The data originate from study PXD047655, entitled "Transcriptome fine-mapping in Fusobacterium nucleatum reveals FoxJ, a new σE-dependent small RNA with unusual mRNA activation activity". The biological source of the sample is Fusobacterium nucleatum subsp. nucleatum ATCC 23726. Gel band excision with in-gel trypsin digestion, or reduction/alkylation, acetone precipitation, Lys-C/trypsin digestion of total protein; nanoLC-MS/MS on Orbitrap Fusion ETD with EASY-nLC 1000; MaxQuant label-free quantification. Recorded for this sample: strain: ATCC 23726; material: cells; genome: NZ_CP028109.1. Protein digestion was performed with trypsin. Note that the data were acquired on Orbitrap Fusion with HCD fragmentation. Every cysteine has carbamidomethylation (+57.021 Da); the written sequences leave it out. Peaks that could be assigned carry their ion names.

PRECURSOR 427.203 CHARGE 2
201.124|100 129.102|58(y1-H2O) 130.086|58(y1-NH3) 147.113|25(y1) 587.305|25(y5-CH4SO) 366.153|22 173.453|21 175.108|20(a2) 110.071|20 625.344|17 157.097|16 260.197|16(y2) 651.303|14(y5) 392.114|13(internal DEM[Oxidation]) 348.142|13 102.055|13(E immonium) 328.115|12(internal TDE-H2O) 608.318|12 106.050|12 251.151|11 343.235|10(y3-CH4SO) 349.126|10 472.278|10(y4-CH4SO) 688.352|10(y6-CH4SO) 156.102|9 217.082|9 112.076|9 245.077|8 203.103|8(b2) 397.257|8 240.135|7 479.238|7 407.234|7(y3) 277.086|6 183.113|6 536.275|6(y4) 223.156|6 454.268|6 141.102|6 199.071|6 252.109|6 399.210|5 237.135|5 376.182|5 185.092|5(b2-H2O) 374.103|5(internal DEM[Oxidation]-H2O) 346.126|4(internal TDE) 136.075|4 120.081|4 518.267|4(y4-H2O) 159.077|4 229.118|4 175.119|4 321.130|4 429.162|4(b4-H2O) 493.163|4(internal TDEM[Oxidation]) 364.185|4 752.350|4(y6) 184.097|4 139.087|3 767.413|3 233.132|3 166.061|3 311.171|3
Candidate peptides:
* TTDEM[Oxidation]IK - low, 50%
* TTDEM[Oxidation]LK - low, 50%
Measured neutral mass: 852.391 Da